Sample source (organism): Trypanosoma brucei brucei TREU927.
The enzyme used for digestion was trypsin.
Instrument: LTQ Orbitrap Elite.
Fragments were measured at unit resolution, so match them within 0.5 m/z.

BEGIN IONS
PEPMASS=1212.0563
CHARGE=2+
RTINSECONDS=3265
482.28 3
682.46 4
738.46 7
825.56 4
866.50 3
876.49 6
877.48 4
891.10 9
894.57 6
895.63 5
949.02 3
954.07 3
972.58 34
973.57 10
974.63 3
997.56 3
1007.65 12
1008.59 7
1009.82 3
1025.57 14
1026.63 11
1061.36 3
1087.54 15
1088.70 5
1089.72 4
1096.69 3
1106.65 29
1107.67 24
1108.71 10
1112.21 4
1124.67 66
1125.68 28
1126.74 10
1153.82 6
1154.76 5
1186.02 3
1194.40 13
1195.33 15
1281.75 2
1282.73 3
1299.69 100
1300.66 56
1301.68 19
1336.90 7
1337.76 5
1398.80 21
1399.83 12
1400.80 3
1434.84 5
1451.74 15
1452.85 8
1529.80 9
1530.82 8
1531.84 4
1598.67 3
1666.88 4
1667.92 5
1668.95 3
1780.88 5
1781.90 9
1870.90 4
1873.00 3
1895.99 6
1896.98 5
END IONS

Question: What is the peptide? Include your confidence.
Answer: EATLIDNHMVPDDFSGGAFMQK
Match confidence: 99%
Other contenders: nothing close

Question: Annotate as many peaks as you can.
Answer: 738.46 (y7), 825.56 (y8), 866.50 (a8), 876.49 (b8-H2O), 891.10 (y16^2+), 894.57 (b8), 972.58 (y9), 973.57 (y9 13C), 997.56 (a9), 1007.65 (b9-H2O), 1025.57 (b9), 1026.63 (b9 13C), 1087.54 (y10), 1088.70 (y10 13C), 1096.69 (a10), 1106.65 (b10-H2O), 1112.21 (y20^2+), 1124.67 (b10), 1125.68 (b10 13C), 1281.75 (y12-H2O), 1282.73 (y12-NH3), 1299.69 (y12), 1300.66 (y12 13C), 1398.80 (y13), 1399.83 (y13 13C), 1434.84 (b13-NH3), 1451.74 (b13), 1452.85 (b13 13C), 1529.80 (y14), 1530.82 (y14 13C), 1666.88 (y15), 1667.92 (b15-H2O), 1780.88 (y16), 1781.90 (b17-H2O), 1870.90 (b18), 1895.99 (y17), 1896.98 (y17 13C)

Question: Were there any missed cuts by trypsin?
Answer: Zero.

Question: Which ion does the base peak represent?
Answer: You are looking at y12 at m/z 1299.69, which corresponds to the last 12 residues (PDDFSGGAFMQK), charge 1+.